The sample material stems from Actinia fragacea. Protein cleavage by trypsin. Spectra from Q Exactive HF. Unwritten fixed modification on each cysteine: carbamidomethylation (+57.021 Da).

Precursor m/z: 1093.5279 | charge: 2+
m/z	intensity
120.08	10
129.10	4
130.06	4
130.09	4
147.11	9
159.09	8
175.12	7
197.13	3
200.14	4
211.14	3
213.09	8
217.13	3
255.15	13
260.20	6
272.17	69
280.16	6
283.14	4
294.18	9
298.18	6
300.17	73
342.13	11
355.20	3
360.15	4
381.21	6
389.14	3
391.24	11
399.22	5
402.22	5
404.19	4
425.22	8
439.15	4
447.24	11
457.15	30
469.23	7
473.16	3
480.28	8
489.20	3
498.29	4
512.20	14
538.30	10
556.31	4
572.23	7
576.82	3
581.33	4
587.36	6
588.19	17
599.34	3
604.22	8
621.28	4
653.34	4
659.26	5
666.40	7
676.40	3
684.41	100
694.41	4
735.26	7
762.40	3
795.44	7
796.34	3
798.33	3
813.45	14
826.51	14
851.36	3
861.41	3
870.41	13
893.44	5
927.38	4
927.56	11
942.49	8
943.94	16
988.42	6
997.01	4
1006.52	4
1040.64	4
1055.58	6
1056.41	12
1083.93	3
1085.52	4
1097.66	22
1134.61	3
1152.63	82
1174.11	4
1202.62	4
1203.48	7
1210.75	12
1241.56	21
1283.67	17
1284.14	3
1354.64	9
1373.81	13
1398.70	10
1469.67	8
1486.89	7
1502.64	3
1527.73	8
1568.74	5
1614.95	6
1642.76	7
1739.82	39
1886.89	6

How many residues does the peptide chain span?
It has 18 residues.

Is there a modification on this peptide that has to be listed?
No, there is none to report.

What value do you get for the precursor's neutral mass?
With 1.00728 as the proton mass, (m/z − 1.00728) × 2 = 2185.041 Da.

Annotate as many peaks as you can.
147.11 -> y1, 260.20 -> y2, 391.24 -> y3, 587.36 -> y5, 684.41 -> y6, 813.45 -> y7, 942.49 -> y8, 1055.58 -> y9, 1152.63 -> y10, 576.82 -> y10^2, 1283.67 -> y11, 1398.70 -> y12, 1527.73 -> y13, 1642.76 -> y14, 1739.82 -> y15, 870.41 -> y15^2, 1886.89 -> y16, 943.94 -> y16^2, 300.17 -> b2, 447.24 -> b3, 1502.64 -> b12, 129.10 -> y1-H2O, 130.09 -> y1-NH3, 795.44 -> y7-H2O, 1134.61 -> y10-H2O, 861.41 -> y15-H2O^2, 272.17 -> a2, 197.13 -> int PV, 211.14 -> int PL, 213.09 -> int PD, 294.18 -> int PPV, 342.13 -> int PDE, 360.15 -> int FPD, 425.22 -> int PPVM, 457.15 -> int PDED, 469.23 -> int PLEE, 489.20 -> int FPDE, 538.30 -> int PPVMI, 588.19 -> int PDEDM, 120.08 -> immonium F, 159.09 -> immonium W

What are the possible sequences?
WLFPDEDMPLEEPPVMIK (99%)
Likely co-fragmented peptide: TPVTVTLYGPGLSPLTLVDLPGVHFANDNDR, charge 3, m/z 1093.57; its peaks: 175.12 -> y1, 298.18 -> b3, 399.22 -> b4, 404.19 -> y3, 498.29 -> b5, 599.34 -> b6, 851.36 -> y7, 988.42 -> y8, 1241.56 -> y11, 1354.64 -> y12, 1469.67 -> y13, 1568.74 -> y14